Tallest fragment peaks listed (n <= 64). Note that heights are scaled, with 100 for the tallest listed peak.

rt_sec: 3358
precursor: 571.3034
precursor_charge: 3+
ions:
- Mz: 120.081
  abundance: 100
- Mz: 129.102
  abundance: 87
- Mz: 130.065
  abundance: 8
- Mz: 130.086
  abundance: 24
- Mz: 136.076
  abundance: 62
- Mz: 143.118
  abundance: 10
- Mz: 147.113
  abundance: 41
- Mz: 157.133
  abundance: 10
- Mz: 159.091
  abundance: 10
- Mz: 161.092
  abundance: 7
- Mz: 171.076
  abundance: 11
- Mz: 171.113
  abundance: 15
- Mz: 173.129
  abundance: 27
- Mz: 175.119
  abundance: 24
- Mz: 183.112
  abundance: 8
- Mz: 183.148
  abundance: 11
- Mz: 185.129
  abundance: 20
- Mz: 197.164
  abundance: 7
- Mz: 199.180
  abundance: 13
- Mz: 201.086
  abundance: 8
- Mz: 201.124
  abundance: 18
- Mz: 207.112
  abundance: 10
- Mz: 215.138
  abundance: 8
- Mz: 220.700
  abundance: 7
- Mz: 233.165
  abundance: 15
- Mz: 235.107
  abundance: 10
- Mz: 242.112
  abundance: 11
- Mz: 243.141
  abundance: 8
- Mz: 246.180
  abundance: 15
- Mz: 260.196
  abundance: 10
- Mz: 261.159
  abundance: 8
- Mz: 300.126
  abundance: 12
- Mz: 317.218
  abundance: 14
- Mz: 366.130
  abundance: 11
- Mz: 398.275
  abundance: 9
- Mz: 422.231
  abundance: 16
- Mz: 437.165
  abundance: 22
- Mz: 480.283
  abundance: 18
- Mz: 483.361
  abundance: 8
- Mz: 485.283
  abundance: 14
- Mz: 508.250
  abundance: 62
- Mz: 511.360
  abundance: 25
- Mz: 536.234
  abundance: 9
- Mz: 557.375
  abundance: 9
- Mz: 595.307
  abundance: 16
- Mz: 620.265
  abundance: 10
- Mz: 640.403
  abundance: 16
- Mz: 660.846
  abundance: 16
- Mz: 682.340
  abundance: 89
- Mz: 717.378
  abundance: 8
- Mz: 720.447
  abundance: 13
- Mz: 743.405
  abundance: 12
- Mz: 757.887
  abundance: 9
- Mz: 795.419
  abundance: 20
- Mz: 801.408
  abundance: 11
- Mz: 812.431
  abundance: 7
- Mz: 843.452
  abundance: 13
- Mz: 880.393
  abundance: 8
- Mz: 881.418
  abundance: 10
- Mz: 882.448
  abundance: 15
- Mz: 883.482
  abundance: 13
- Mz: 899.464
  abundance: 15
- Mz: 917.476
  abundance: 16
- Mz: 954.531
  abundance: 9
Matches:
  KVIGIECSSISDYAVK	high
Precursor mass error: +1.3 ppm; Bonds covered: 12 of 15; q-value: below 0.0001; Protein's organism: Homo sapiens; Measured neutral mass: 1710.888 Da
Annotated peaks:
129.102	y1-H2O
130.086	y1-NH3
136.076	Y immonium
147.113	y1
246.180	y2
317.218	y3
366.130	internal SDY
398.275	b4
437.165	internal SDYA
480.283	y4
483.361	a5
511.360	b5
595.307	y5
640.403	b6
682.340	y6
743.405	b7
795.419	y7
812.431	b8-H2O
882.448	y8
899.464	b9-H2O
917.476	b9

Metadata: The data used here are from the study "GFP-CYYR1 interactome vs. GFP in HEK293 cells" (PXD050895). Species sampled: Homo sapiens. Experimental condition: strain: HEK293; material: cell lysate; extract: GFP-Trap affinity pull-down. The proteins underwent trypsin digestion. Fragmentation was carried out by HCD, with Q Exactive HF-X as the instrument.